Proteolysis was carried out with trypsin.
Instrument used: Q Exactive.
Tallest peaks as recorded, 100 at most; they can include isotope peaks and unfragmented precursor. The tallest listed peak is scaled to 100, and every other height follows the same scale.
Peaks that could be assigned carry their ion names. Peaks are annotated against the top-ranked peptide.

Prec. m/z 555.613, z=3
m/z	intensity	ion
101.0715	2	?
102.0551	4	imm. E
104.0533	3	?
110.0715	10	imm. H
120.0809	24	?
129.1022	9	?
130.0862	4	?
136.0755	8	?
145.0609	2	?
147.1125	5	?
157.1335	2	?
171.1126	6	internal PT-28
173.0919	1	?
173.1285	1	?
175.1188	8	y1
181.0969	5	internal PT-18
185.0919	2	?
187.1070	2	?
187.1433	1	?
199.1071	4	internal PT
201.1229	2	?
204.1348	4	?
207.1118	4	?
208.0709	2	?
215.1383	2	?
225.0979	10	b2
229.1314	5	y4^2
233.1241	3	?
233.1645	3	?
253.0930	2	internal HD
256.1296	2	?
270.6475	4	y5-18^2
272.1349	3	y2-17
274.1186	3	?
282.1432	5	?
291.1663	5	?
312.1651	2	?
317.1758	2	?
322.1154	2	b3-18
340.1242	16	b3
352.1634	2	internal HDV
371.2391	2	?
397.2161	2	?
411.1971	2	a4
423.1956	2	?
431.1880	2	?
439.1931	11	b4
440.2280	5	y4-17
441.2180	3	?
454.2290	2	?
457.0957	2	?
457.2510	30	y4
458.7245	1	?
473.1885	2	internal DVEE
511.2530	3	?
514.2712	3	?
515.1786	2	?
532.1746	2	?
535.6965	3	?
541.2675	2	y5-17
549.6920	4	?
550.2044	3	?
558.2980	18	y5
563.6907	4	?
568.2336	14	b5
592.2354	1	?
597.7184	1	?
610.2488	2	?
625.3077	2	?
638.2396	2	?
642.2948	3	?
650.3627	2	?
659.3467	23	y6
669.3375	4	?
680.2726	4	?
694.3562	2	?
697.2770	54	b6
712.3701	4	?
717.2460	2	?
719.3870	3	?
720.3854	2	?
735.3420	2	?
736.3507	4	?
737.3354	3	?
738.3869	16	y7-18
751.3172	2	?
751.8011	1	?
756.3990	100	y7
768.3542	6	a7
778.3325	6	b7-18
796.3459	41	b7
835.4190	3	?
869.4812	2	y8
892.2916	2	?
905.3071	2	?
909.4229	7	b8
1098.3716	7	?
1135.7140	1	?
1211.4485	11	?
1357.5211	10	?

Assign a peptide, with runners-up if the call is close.
SHDVEEVLPTTPANR, 99%

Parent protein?
Alpha-sarcoglycan (Sgca, P82350), residues 142 to 156.